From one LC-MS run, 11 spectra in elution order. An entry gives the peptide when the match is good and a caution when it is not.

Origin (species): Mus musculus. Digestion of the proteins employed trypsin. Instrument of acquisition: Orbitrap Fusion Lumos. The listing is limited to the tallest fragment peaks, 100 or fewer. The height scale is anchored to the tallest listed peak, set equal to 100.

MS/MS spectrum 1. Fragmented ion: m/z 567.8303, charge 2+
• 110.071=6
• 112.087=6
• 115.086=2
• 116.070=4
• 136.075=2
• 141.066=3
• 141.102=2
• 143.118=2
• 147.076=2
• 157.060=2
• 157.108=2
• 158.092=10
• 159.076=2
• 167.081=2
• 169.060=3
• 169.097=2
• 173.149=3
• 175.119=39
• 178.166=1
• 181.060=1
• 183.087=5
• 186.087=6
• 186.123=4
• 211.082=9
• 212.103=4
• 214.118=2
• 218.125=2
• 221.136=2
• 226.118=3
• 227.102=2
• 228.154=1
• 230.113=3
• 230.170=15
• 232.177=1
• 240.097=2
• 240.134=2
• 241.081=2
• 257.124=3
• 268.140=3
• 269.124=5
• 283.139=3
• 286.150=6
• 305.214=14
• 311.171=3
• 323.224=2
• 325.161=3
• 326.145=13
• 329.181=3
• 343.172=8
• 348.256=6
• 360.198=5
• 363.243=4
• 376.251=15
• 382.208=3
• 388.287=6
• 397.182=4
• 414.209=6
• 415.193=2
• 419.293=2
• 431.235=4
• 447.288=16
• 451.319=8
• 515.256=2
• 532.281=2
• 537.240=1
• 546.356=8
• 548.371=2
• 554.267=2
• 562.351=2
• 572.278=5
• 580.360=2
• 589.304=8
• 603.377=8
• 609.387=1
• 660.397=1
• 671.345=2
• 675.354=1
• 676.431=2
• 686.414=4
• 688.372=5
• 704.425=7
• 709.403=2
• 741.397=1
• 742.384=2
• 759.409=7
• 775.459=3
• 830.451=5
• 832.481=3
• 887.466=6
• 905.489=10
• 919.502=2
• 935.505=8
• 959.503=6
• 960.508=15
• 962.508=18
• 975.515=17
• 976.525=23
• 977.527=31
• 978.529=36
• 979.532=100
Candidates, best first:
#1 [TMTpro]-AAVGTAGQR, probability 0.99
Peaks accounted for: 112.087 R-NH3 immonium; 157.108 y1-H2O; 158.092 y1-NH3; 175.119 y1; 212.103 int. GTA-H2O; 230.113 int. GTA; 257.124 int. AGQ; 286.150 y2-NH3; 305.214 tag ion; 329.181 int. AVGT; 343.172 y3-NH3; 348.256 a1; 360.198 y3; 376.251 b1; 414.209 y4-NH3; 419.293 a2; 431.235 y4; 447.288 b2; 515.256 y5-NH3; 532.281 y5; 546.356 b3; 572.278 y6-NH3; 589.304 y6; 603.377 b4; 671.345 y7-NH3; 676.431 a5; 686.414 b5-H2O; 688.372 y7; 704.425 b5; 741.397 y8-H2O; 742.384 y8-NH3; 759.409 y8; 775.459 b6; 832.481 b7

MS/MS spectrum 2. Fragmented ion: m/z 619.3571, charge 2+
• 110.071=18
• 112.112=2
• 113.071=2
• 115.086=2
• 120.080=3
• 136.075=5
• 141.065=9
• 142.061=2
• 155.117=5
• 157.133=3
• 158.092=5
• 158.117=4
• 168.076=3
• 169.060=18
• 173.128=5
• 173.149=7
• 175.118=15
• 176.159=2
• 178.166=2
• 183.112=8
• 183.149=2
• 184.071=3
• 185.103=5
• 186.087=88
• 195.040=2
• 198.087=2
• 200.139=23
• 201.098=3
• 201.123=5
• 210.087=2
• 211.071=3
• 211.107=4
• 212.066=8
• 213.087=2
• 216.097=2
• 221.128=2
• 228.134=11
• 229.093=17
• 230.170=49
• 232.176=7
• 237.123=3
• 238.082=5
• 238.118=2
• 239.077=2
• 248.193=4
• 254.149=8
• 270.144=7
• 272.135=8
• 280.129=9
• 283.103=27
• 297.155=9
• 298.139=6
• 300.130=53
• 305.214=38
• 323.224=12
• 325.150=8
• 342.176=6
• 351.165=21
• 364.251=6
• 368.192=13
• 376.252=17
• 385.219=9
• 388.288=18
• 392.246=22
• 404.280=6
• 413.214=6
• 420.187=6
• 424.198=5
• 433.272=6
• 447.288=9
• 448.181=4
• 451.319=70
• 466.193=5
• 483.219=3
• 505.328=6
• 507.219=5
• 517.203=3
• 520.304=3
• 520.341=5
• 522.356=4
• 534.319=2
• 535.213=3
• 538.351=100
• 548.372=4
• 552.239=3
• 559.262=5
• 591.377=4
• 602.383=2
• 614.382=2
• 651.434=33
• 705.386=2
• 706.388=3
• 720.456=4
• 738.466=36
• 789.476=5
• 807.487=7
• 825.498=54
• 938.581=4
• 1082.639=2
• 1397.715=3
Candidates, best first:
#1 ANNLSSLSK[TMTpro], probability 0.99
Peaks accounted for: 158.092 a2; 168.076 b2-H2O; 169.060 b2-NH3; 173.128 int. LS-CO; 183.112 int. LS-H2O; 186.087 b2; 200.139 int. NL-CO; 201.098 int. NN-CO; 201.123 int. LS; 228.134 int. NL; 229.093 int. NN; 272.135 a3; 283.103 b3-NH3; 300.130 b3; 305.214 tag ion; 342.176 int. NNL; 385.219 a4; 413.214 b4; 451.319 y1; 483.219 b5-NH3; 520.341 y2-H2O; 538.351 y2; 651.434 y3; 720.456 y4-H2O; 738.466 y4; 807.487 y5-H2O; 825.498 y5; 938.581 y6

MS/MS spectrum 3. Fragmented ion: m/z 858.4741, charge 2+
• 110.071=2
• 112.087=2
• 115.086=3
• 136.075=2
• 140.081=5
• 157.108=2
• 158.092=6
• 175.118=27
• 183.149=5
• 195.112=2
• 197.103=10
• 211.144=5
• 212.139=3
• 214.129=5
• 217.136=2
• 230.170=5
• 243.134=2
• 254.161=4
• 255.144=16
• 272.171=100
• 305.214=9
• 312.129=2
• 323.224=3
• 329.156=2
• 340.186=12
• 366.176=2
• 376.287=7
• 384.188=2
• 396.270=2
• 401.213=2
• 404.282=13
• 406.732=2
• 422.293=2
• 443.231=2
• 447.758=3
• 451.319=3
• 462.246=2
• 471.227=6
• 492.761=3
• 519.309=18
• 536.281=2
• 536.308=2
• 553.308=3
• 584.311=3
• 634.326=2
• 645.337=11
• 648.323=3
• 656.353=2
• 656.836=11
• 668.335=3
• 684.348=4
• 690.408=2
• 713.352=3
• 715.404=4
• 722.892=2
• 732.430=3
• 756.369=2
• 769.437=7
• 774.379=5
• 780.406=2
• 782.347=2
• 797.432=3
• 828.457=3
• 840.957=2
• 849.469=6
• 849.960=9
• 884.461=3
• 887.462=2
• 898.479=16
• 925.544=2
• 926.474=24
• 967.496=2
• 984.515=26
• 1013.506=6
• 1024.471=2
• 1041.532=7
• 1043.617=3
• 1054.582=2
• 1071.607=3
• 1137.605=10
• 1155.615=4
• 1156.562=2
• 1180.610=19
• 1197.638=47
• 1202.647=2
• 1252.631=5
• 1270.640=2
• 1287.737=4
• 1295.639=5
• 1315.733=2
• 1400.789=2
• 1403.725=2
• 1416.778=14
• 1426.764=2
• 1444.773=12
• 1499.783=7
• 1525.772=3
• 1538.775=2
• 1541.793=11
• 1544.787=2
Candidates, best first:
#1 [TMTpro]-VN[Deamidated]GRPLEMIEPR, probability 0.99
Peaks accounted for: 112.087 R-NH3 immonium; 157.108 y1-H2O; 158.092 y1-NH3; 175.118 y1; 183.149 int. PL-CO; 211.144 int. PL; 214.129 int. GR; 243.134 int. LE; 254.161 y2-H2O; 255.144 y2-NH3; 272.171 y2; 305.214 tag ion; 329.156 int. N[Deamidated]GR; 340.186 int. PLE; 376.287 a1; 384.188 y3-NH3; 401.213 y3; 404.282 b1; 471.227 int. PLEM; 492.761 y8++; 519.309 b2; 536.308 b7++; 584.311 int. PLEMI; 645.337 y5; 648.323 y11-NH3++; 656.836 y11++; 713.352 int. PLEMIE; 715.404 b4-NH3; 722.892 b10++; 732.430 b4; 756.369 y6-H2O; 774.379 y6; 849.469 p-H2O++; 849.960 p-NH3++; 887.462 y7; 925.544 b6-NH3; 967.496 y8-NH3; 984.515 y8; 1043.617 a7; 1054.582 b7-NH3; 1071.607 b7; 1180.610 y10-NH3; 1197.638 y10; 1202.647 b8; 1287.737 a9; 1295.639 y11-NH3; 1315.733 b9; 1416.778 a10; 1426.764 b10-H2O; 1444.773 b10

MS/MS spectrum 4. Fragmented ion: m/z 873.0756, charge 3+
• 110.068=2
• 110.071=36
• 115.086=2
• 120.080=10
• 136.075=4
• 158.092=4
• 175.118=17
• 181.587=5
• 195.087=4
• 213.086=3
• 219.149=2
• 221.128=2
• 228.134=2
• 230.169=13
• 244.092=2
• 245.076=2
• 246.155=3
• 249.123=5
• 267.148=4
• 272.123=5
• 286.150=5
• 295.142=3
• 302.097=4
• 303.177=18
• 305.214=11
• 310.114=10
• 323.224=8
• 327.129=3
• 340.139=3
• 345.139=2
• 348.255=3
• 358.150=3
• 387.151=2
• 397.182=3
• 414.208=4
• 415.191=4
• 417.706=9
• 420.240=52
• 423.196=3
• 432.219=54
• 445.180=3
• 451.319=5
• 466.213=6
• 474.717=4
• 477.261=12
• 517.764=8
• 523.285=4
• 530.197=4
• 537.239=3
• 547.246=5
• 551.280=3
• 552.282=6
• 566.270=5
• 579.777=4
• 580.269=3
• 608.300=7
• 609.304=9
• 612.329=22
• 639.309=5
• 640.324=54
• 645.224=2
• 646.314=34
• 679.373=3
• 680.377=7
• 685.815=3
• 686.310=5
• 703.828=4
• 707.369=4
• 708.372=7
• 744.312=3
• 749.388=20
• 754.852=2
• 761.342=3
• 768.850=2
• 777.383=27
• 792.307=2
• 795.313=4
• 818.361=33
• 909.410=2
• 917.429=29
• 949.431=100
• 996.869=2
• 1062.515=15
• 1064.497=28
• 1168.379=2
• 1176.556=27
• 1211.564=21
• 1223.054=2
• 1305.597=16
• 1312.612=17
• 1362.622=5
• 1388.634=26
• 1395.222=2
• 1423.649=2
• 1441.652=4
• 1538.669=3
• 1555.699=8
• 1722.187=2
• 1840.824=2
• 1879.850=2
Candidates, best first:
#1 [TMTpro]-N[Deamidated]GYHGDLNETFFVGDVDEGAR, probability 0.99
Peaks accounted for: 110.071 H immonium; 120.080 F immonium; 136.075 Y immonium; 158.092 y1-NH3; 175.118 y1; 195.087 int. HG; 221.128 int. TF-CO; 228.134 int. LN; 244.092 int. NE; 245.076 int. DE; 246.155 y2; 249.123 int. TF; 267.148 int. FF-CO; 272.123 int. VGD; 286.150 y3-NH3; 295.142 int. FF; 302.097 int. DEG; 303.177 y3; 305.214 tag ion; 310.114 int. HGD; 327.129 int. NET-H2O; 345.139 int. NET; 358.150 int. GYH; 387.151 int. GDVD; 414.208 y4-H2O; 415.191 y4-NH3; 417.706 b5++; 420.240 b1; 423.196 int. HGDL; 432.219 y4; 466.213 b6-H2O++; 477.261 b2; 547.246 y5; 579.777 b8-H2O++; 580.269 b8-NH3++; 612.329 a3; 640.324 b3; 646.314 y6; 703.828 b10++; 744.312 y7-NH3; 749.388 a4; 761.342 y7; 768.850 b11-NH3++; 777.383 b4; 818.361 y8; 917.429 y9; 949.431 b6; 1062.515 b7; 1064.497 y10; 1176.556 b8; 1211.564 y11; 1305.597 b9; 1312.612 y12; 1388.634 b10-H2O; 1423.649 y13-H2O; 1441.652 y13; 1538.669 y14-NH3; 1555.699 y14; 1840.824 y17

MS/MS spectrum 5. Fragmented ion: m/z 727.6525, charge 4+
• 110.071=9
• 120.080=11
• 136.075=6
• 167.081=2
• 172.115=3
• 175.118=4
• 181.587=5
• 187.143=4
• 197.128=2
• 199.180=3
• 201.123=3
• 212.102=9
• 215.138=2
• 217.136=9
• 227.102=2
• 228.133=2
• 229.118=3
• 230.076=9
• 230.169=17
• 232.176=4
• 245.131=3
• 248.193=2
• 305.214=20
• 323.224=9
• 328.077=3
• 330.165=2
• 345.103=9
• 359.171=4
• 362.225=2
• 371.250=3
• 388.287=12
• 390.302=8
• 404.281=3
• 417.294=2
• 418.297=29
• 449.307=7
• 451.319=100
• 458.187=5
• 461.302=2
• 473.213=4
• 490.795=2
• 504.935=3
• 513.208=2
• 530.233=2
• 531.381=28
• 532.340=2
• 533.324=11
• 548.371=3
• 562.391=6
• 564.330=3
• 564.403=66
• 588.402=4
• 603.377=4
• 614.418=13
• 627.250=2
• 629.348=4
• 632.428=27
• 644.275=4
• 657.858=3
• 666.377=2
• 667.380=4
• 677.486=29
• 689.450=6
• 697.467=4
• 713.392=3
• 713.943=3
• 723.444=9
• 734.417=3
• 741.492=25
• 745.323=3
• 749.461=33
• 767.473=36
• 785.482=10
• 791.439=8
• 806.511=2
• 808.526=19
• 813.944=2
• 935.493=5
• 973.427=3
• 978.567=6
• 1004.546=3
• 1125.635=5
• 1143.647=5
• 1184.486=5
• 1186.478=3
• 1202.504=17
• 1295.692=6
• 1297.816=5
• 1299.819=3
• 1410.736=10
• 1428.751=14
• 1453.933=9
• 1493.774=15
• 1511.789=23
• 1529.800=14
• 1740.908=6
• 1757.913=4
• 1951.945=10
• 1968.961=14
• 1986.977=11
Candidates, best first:
#1 [TMTpro]-IITH[Oxidation]PNFNGNTLDNDIMLIK[TMTpro], probability 0.75
#2 something unlisted, probability 0.25
Peaks accounted for: 110.071 H immonium; 120.080 F immonium; 187.143 int. IT-CO; 197.128 int. IT-H2O; 201.123 int. LD-CO; 212.102 int. PN; 215.138 int. IT; 217.136 int. IM-CO; 229.118 int. LD; 230.076 int. DN; 245.131 int. IM; 305.214 tag ion; 330.165 int. TLD; 345.103 int. DND; 359.171 int. PNF; 390.302 a1; 418.297 b1; 451.319 y1; 458.187 int. LDND; 473.213 int. PNFN; 530.233 int. PNFNG; 531.381 b2; 564.403 y2; 614.418 b3-H2O; 629.348 b8++; 632.428 b3; 644.275 int. PNFNGN; 657.858 b9++; 677.486 y3; 767.473 b4-H2O; 785.482 b4; 808.526 y4; 978.567 b6-H2O; 1125.635 b7-H2O; 1143.647 b7; 1410.736 b10-H2O; 1428.751 b10; 1511.789 b11-H2O; 1529.800 b11; 1757.913 b13; 1968.961 b15-H2O; 1986.977 b15

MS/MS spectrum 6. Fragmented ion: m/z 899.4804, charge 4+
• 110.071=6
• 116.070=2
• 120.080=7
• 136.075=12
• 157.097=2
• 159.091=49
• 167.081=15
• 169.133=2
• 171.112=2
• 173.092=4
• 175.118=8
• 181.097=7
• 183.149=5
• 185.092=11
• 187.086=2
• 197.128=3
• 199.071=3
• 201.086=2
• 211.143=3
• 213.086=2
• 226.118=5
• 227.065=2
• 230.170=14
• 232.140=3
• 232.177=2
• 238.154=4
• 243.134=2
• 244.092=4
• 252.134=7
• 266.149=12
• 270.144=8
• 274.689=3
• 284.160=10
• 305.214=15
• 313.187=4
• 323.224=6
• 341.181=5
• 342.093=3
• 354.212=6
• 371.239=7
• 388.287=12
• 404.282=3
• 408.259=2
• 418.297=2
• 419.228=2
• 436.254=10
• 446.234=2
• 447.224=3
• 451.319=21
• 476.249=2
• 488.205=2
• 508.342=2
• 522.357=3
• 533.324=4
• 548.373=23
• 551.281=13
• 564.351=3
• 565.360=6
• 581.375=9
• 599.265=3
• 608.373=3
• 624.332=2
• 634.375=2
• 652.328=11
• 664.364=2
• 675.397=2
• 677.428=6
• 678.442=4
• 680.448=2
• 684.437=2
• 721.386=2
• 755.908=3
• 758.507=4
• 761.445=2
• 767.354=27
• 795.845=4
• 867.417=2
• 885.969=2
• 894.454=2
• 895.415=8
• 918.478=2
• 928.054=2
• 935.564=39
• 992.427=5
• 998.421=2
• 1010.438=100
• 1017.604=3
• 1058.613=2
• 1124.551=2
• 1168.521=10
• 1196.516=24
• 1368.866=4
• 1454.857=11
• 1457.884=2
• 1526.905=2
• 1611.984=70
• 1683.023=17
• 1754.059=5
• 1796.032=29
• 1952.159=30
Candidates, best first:
#1 [TMTpro]-MDTDQDWPSVYPTAAPFK[TMTpro]PSAVPLPVR as its M+1 isotope, probability 0.99
Peaks accounted for: 120.080 F immonium; 136.075 Y immonium; 157.097 int. PS-CO; 159.091 W immonium; 167.081 int. PS-H2O; 169.133 int. VP-CO; 171.112 int. AV; 173.092 int. TA; 175.118 y1; 183.149 int. PL-CO; 185.092 int. PS; 197.128 int. VP; 211.143 int. PL; 244.092 int. DQ; 252.134 int. PTA-H2O; 266.149 int. PSV-H2O; 270.144 int. PTA; 284.160 int. PSV; 305.214 tag ion; 341.181 int. PTAA; 354.212 y3-NH3; 371.239 y3; 408.259 a1; 436.254 b1; 447.224 int. PSVY; 551.281 b2; 564.351 y5-NH3; 581.375 y5; 624.332 a3; 652.328 b3; 677.428 int. PFK[TMTpro]; 680.448 y6; 684.437 y10++; 767.354 b4; 867.417 a5; 895.415 b5; 928.054 y15++; 935.564 y9; 992.427 b6-H2O; 1010.438 b6; 1168.521 a7; 1196.516 b7; 1611.984 y12; 1683.023 y13; 1754.059 y14; 1952.159 y16

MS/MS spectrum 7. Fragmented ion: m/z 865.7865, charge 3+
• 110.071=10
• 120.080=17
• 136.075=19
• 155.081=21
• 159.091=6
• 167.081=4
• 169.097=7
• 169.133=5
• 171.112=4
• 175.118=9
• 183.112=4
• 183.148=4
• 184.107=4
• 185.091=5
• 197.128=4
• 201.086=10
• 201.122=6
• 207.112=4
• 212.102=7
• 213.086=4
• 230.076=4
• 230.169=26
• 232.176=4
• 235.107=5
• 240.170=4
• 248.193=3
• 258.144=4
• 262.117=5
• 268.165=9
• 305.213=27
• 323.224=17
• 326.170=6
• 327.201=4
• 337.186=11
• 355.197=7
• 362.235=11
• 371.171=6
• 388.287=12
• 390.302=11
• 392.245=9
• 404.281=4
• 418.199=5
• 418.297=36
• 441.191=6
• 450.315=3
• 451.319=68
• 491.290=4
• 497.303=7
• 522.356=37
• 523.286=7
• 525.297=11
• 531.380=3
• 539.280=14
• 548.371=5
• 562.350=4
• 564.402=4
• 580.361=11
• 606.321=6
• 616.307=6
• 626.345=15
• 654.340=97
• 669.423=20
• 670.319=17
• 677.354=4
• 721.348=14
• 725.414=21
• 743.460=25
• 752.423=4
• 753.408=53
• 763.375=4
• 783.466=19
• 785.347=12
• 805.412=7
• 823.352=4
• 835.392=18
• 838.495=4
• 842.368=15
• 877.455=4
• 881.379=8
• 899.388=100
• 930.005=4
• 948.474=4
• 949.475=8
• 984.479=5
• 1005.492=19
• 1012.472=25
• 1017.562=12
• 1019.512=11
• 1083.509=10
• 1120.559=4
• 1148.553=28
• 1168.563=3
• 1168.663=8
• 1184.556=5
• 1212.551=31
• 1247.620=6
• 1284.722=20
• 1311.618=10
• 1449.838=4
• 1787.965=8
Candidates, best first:
#1 [TMTpro]-SM[Oxidation]MN[Deamidated]GGLAEVPGLSFNFAK[TMTpro], probability 0.60
#2 [TMTpro]-SMM[Oxidation]N[Deamidated]GGLAEVPGLSFNFAK[TMTpro], probability 0.40
Peaks accounted for for the leading candidate: 120.080 F immonium; 230.076 int. N[Deamidated]GG; 258.144 int. GLS; 268.165 int. PGL; 305.213 tag ion; 326.170 int. EVP; 355.197 int. PGLS; 392.245 b1; 451.319 y1; 522.356 y2; 539.280 b2; 606.321 b3-CH4SO; 616.307 int. PGLSFN; 669.423 y3; 670.319 b3; 721.348 b4-CH4SO; 783.466 y4; 785.347 b4; 835.392 b6-CH4SO; 842.368 b5; 881.379 b6-H2O; 899.388 b6; 948.474 b7-CH4SO; 984.479 a7; 1012.472 b7; 1017.562 y6; 1019.512 b8-CH4SO; 1083.509 b8; 1148.553 b9-CH4SO; 1184.556 a9; 1212.551 b9; 1247.620 b10-CH4SO; 1284.722 y9; 1311.618 b10

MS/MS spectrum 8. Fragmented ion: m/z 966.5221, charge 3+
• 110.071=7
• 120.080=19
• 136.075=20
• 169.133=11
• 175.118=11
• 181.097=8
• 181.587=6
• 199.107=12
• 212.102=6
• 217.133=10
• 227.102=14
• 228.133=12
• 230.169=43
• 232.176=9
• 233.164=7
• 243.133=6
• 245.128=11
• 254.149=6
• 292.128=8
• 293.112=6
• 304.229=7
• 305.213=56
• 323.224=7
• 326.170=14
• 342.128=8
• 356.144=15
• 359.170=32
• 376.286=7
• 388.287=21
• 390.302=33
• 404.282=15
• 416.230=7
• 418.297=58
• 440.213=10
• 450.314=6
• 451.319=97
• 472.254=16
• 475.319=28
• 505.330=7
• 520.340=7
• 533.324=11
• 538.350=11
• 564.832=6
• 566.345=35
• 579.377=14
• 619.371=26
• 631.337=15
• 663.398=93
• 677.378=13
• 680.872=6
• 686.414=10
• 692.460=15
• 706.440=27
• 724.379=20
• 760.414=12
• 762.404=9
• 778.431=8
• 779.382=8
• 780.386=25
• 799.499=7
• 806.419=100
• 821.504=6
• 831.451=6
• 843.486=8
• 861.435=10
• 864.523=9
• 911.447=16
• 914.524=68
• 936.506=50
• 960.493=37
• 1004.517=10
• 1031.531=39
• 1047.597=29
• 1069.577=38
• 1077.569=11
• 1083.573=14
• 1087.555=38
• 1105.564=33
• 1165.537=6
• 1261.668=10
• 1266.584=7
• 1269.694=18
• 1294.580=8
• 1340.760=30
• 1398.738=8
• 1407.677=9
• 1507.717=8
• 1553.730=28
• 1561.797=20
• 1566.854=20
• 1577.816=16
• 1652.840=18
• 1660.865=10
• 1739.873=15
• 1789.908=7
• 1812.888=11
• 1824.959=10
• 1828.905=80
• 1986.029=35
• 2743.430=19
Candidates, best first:
#1 [TMTpro]-VEGSEPTTPFNLFIGNLNPN[Deamidated]K[TMTpro], probability 0.90
Peaks accounted for: 120.080 F immonium; 305.213 tag ion; 359.170 int. PFN; 376.286 a1; 404.282 b1; 440.213 int. LNPN[Deamidated]; 451.319 y1; 472.254 int. PFNL; 505.330 a2; 533.324 b2; 566.345 y2; 663.398 y3; 677.378 b4; 760.414 y4-NH3; 806.419 b5; 1004.517 b7; 1077.569 a8; 1087.555 b8-H2O; 1105.564 b8

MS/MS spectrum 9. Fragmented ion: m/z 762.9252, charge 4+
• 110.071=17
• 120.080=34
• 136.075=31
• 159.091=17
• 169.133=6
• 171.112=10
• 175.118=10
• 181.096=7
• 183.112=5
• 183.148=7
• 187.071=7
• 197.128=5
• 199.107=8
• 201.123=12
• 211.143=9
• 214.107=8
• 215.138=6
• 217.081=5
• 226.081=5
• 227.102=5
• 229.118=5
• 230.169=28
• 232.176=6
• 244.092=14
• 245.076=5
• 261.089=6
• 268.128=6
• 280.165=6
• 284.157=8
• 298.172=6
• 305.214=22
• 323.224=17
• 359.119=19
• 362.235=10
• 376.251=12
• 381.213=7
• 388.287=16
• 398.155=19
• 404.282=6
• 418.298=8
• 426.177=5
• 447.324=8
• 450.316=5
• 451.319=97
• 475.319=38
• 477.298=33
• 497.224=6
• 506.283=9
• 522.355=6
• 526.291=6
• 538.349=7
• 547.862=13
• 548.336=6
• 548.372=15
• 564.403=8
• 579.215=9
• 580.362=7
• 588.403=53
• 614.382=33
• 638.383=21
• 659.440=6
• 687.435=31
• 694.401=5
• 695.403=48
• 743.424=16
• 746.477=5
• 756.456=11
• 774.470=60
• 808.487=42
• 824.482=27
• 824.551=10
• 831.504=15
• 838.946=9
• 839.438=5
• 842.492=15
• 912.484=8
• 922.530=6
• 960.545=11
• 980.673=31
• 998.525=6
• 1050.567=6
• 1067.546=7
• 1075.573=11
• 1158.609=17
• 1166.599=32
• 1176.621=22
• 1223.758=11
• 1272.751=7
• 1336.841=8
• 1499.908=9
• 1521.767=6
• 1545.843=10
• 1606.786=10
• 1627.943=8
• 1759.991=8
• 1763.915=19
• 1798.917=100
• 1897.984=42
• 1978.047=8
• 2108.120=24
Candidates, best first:
#1 [TMTpro]-ATPLSPTVTLSMSADVPLVVEYK[TMTpro] and a sodium ion in place of a proton (+21.982 Da), position not fixed by the fragments, probability 0.90
Peaks accounted for: 136.075 Y immonium; 305.214 tag ion; 376.251 b1; 451.319 y1; 477.298 b2; 614.382 y2; 659.440 a4; 687.435 b4; 743.424 y3; 756.456 b5-H2O; 774.470 b5; 824.482 y4-H2O; 838.946 y12++; 842.492 y4; 1545.843 y11; 1763.915 y13; 1798.917 b15; 1897.984 b16; 1978.047 y15; 2108.120 b18

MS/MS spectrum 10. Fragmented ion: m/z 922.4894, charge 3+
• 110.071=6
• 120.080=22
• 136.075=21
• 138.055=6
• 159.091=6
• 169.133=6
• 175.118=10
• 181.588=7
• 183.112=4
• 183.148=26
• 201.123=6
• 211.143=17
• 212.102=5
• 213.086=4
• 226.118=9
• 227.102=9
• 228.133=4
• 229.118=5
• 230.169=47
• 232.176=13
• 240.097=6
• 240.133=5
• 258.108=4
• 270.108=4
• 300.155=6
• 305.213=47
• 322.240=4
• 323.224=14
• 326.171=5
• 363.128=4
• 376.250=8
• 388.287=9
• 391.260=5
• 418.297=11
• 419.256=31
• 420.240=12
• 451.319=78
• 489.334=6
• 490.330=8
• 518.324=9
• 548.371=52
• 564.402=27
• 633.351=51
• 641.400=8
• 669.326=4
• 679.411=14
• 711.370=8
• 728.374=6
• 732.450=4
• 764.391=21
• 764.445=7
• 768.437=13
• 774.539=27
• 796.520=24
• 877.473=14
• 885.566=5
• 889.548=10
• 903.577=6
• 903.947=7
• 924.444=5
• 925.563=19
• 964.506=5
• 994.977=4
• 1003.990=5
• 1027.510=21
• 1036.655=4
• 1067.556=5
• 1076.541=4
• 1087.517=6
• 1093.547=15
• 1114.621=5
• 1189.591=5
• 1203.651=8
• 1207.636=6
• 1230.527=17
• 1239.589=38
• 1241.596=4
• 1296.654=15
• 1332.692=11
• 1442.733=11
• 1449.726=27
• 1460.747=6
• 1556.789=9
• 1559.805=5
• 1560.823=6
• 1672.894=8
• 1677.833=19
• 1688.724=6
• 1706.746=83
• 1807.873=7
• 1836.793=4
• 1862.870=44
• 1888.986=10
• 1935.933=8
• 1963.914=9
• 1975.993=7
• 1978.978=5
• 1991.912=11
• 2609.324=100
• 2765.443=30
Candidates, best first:
#1 [TMTpro]-NVDMLSELVQEYDEPILK[TMTpro] + a sodium ion in place of a proton (+21.982 Da) (site open), probability 0.90
Peaks accounted for: 136.075 Y immonium; 305.213 tag ion; 391.260 a1; 419.256 b1; 451.319 y1; 490.330 a2; 518.324 b2; 564.402 y2; 633.351 b3; 764.391 b4; 774.539 y4; 877.473 b5; 885.566 y5-H2O; 903.577 y5; 964.506 b6; 1093.547 b7; 1332.692 y8; 1442.733 y9-H2O; 1460.747 y9; 1672.894 y11; 1862.870 b13; 1888.986 y13; 1963.914 a14; 1991.912 b14; 2765.443 p

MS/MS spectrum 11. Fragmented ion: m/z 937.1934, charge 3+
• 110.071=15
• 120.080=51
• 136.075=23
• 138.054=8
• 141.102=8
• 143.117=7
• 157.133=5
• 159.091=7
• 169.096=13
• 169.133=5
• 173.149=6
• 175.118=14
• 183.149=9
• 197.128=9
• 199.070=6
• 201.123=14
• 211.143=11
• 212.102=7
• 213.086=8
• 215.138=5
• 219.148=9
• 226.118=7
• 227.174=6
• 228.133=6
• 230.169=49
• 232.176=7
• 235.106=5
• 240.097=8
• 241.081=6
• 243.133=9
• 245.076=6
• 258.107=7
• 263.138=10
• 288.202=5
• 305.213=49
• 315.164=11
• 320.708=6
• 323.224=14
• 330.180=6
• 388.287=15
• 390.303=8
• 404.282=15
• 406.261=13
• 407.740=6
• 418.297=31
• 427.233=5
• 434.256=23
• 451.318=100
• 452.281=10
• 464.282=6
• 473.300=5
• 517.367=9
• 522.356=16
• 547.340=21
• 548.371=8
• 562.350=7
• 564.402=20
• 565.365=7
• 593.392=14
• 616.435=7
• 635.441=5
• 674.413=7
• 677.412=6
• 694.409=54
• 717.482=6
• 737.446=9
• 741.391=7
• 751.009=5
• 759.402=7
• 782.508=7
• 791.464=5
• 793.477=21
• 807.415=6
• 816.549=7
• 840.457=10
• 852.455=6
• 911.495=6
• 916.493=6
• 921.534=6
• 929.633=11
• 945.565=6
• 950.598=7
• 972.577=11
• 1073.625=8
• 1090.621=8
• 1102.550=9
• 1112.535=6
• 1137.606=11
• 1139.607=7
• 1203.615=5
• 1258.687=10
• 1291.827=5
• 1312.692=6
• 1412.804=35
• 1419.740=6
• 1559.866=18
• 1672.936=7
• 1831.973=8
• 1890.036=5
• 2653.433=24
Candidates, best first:
#1 [TMTpro]-ELFVQSEIFPLETPAFAIK[TMTpro] plus a sodium ion in place of a proton (+21.982 Da), site not determined, probability 0.90
Peaks accounted for: 120.080 F immonium; 305.213 tag ion; 315.164 int. VQS; 406.261 a1; 434.256 b1; 451.318 y1; 547.340 b2; 564.402 y2; 635.441 y3; 694.409 b3; 782.508 y4; 793.477 b4; 921.534 b5; 950.598 y6; 1137.606 b7; 1412.804 y10; 1559.866 y11